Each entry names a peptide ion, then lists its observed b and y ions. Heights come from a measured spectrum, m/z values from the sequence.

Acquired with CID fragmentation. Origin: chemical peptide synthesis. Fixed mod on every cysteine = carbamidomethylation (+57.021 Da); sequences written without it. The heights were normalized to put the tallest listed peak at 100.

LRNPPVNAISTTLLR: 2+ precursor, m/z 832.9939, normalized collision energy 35
#1 270.192(9) (b2)
#2 384.235(26) (b3)
#3 401.287(3) (y3)
#4 402.253(2) (y7 2+)
#5 431.748(2) (b8 2+)
#6 437.771(1) (y8 2+)
#7 481.288(2) (b4)
#8 488.290(9) (b9 2+)
#9 502.335(6) (y4)
#10 531.806(8) (b10 2+)
#11 544.327(1) (y10 2+)
#12 578.341(2) (b5)
#13 592.854(3) (y11 2+)
#14 603.382(10) (y5)
#15 632.854(8) (b12 2+)
#16 641.380(57) (y12 2+)
#17 677.409(5) (b6)
#18 689.396(6) (b13 2+)
#19 690.414(14) (y6)
#20 698.401(3) (y13 2+)
#21 745.938(5) (b14 2+)
#22 776.452(10) (y14 2+)
#23 791.452(8) (b7)
#24 803.499(11) (y7)
#25 862.489(6) (b8)
#26 874.536(14) (y8)
#27 975.573(10) (b9)
#28 988.579(13) (y9)
#29 1062.605(5) (b10)
#30 1087.647(5) (y10)
#31 1163.653(5) (b11)
#32 1184.700(21) (y11)
#33 1264.701(7) (b12)
#34 1281.753(100) (y12)
#35 1377.785(8) (b13)
#36 1395.795(40) (y13)
#37 1490.869(21) (b14)

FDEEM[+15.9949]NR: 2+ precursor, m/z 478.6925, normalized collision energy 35
#1 175.119(3) (y1)
#2 263.103(54) (b2)
#3 289.162(15) (y2)
#4 347.645(6) (y5 2+)
#5 392.145(17) (b3)
#6 405.158(3) (y6 2+)
#7 436.197(24) (y3)
#8 521.188(8) (b4)
#9 565.240(34) (y4)
#10 668.223(4) (b5)
#11 694.282(100) (y5)
#12 782.266(1) (b6)
#13 809.309(24) (y6)

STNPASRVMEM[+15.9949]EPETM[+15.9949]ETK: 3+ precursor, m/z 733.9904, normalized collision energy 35
#1 248.160(2) (y2)
#2 303.130(1) (b3)
#3 377.203(3) (y3)
#4 407.214(2) (b8 2+)
#5 426.194(19) (y7 2+)
#6 471.220(2) (b5)
#7 472.735(5) (b9 2+)
#8 490.716(2) (y8 2+)
#9 524.238(6) (y4)
#10 537.256(3) (b10 2+)
#11 558.252(7) (b6)
#12 564.233(9) (y9 2+)
#13 610.774(13) (b11 2+)
#14 625.286(7) (y5)
#15 628.755(4) (y10 2+)
#16 675.295(49) (b12 2+)
#17 694.275(10) (y11 2+)
#18 714.353(4) (b7)
#19 723.821(7) (b13 2+)
#20 754.329(4) (y6)
#21 788.343(6) (b14 2+)
#22 813.421(5) (b8)
#23 821.860(4) (y13 2+)
#24 838.866(4) (b15 2+)
#25 851.382(55) (y7)
#26 865.376(9) (y14 2+)
#27 900.894(11) (y15 2+)
#28 912.384(2) (b16 2+)
#29 944.462(8) (b9)
#30 949.421(100) (y16 2+)
#31 976.905(8) (b17 2+)
#32 980.424(7) (y8)
#33 1006.442(32) (y17 2+)
#34 1027.429(8) (b18 2+)
#35 1056.966(1) (y18 2+)
#36 1073.504(5) (b10)
#37 1127.459(3) (y9)
#38 1220.540(2) (b11)
#39 1256.502(4) (y10)
#40 1349.582(5) (b12)

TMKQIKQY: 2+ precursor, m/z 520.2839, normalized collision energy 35
#1 182.081(5) (y1)
#2 233.095(9) (b2)
#3 310.140(11) (y2)
#4 361.190(3) (b3)
#5 404.240(27) (y6 2+)
#6 429.747(84) (b7 2+)
#7 438.235(100) (y3)
#8 469.760(5) (y7 2+)
#9 489.249(11) (b4)
#10 551.319(6) (y4)
#11 602.333(16) (b5)
#12 679.377(9) (y5)
#13 730.428(20) (b6)
#14 807.472(19) (y6)
#15 858.487(5) (b7)

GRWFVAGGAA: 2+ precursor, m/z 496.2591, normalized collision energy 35
#1 161.092(2) (y2)
#2 214.130(1) (b2)
#3 218.114(1) (y3)
#4 275.135(6) (y4)
#5 346.172(9) (y5)
#6 400.209(2) (b3)
#7 416.217(6) (b8 2+)
#8 445.241(5) (y6)
#9 451.735(100) (b9 2+)
#10 467.748(5) (y9 2+)
#11 547.278(4) (b4)
#12 646.346(14) (b5)
#13 717.383(12) (b6)
#14 774.405(5) (b7)
#15 778.388(2) (y8)
#16 831.426(6) (b8)
#17 902.463(2) (b9)

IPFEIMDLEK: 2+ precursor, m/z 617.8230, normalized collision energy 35
#1 211.144(2) (b2)
#2 358.213(2) (b3)
#3 389.239(6) (y3)
#4 487.255(5) (b4)
#5 504.266(3) (y4)
#6 512.755(4) (y8 2+)
#7 561.281(100) (y9 2+)
#8 600.339(5) (b5)
#9 635.307(7) (y5)
#10 731.380(1) (b6)
#11 748.391(13) (y6)
#12 846.407(7) (b7)
#13 877.434(11) (y7)
#14 1024.502(16) (y8)
#15 1088.533(2) (b9)
#16 1121.555(6) (y9)

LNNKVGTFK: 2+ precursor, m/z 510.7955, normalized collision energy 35
#1 147.113(3) (y1)
#2 226.629(5) (y4 2+)
#3 228.134(26) (b2)
#4 276.163(4) (y5 2+)
#5 294.181(15) (y2)
#6 340.211(4) (y6 2+)
#7 342.177(7) (b3)
#8 364.208(2) (b7 2+)
#9 395.229(9) (y3)
#10 397.232(31) (y7 2+)
#11 437.743(10) (b8 2+)
#12 452.250(50) (y4)
#13 454.253(100) (y8 2+)
#14 470.272(15) (b4)
#15 551.319(80) (y5)
#16 569.341(21) (b5)
#17 626.362(7) (b6)
#18 679.414(27) (y6)
#19 727.410(9) (b7)
#20 793.457(65) (y7)
#21 874.478(19) (b8)
#22 907.500(8) (y8)

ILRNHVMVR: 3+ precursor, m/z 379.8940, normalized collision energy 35
#1 175.119(5) (y1)
#2 203.118(2) (y3 2+)
#3 252.652(12) (y4 2+)
#4 274.187(11) (y2)
#5 317.693(32) (b5 2+)
#6 321.181(3) (y5 2+)
#7 367.227(68) (b6 2+)
#8 405.228(100) (y3)
#9 432.747(3) (b7 2+)
#10 456.253(13) (y7 2+)
#11 482.281(3) (b8 2+)
#12 497.319(2) (b4)
#13 504.296(35) (y4)
#14 512.795(18) (y8 2+)
#15 634.378(27) (b5)

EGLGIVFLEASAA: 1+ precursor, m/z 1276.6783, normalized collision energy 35
#1 708.356(6) (y7)
#2 716.398(9) (b7)
#3 807.425(7) (y8)
#4 829.482(17) (b8)
#5 958.524(30) (b9)
#6 1029.562(89) (b10)
#7 1116.594(72) (b11)
#8 1187.631(100) (b12)

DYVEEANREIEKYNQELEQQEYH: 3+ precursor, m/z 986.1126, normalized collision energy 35
#1 279.098(2) (b2)
#2 319.140(13) (y2)
#3 378.166(2) (b3)
#4 448.183(7) (y3)
#5 473.717(2) (y7 2+)
#6 489.220(3) (b8 2+)
#7 507.209(4) (b4)
#8 538.238(2) (y8 2+)
#9 553.741(1) (b9 2+)
#10 576.241(8) (y4)
#11 602.267(2) (y9 2+)
#12 610.283(6) (b10 2+)
#13 636.251(5) (b5)
#14 659.289(3) (y10 2+)
#15 674.804(1) (b11 2+)
#16 704.300(14) (y5)
#17 707.288(5) (b6)
#18 738.852(11) (b12 2+)
#19 740.821(8) (y11 2+)
#20 804.868(21) (y12 2+)
#21 820.384(39) (b13 2+)
#22 821.331(7) (b7)
#23 833.342(29) (y6)
#24 869.389(17) (y13 2+)
#25 877.405(37) (b14 2+)
#26 925.931(12) (y14 2+)
#27 941.434(17) (b15 2+)
#28 946.427(51) (y7)
#29 977.432(18) (b8)
#30 1005.956(7) (b16 2+)
#31 1062.498(12) (b17 2+)
#32 1068.503(4) (y16 2+)
#33 1075.469(31) (y8)
#34 1106.475(31) (b9)
#35 1125.525(7) (y17 2+)
#36 1127.019(34) (b18 2+)
#37 1161.043(10) (y18 2+)
#38 1191.048(38) (b19 2+)
#39 1203.528(14) (y9)
#40 1219.559(82) (b10)
#41 1225.565(19) (y19 2+)
#42 1255.078(12) (b20 2+)
#43 1290.086(26) (y20 2+)
#44 1317.571(38) (y10)
#45 1319.599(100) (b21 2+)
#46 1339.620(12) (y21 2+)
#47 1348.602(93) (b11)
#48 1401.130(84) (b22 2+)
#49 1476.697(17) (b12)
#50 1480.634(24) (y11)
#51 1608.729(3) (y12)
#52 1639.760(4) (b13)
#53 1737.771(2) (y13)
#54 1753.803(2) (b14)

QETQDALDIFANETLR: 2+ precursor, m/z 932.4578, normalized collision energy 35
#1 288.203(1) (y2)
#2 359.156(1) (b3)
#3 389.251(6) (y3)
#4 487.215(2) (b4)
#5 518.293(7) (y4)
#6 602.242(3) (b5)
#7 632.336(22) (y5)
#8 673.279(3) (b6)
#9 703.373(47) (y6)
#10 753.383(1) (y13 2+)
#11 786.363(8) (b7)
#12 803.907(3) (y14 2+)
#13 850.442(100) (y7)
#14 868.429(3) (y15 2+)
#15 901.390(12) (b8)
#16 963.526(40) (y8)
#17 1014.474(15) (b9)
#18 1078.553(68) (y9)
#19 1161.542(9) (b10)
#20 1191.637(33) (y10)
#21 1232.579(5) (b11)
#22 1262.674(28) (y11)
#23 1346.622(2) (b12)
#24 1377.701(14) (y12)
#25 1475.665(2) (b13)
#26 1505.759(4) (y13)
#27 1606.807(9) (y14)
#28 1689.797(2) (b15)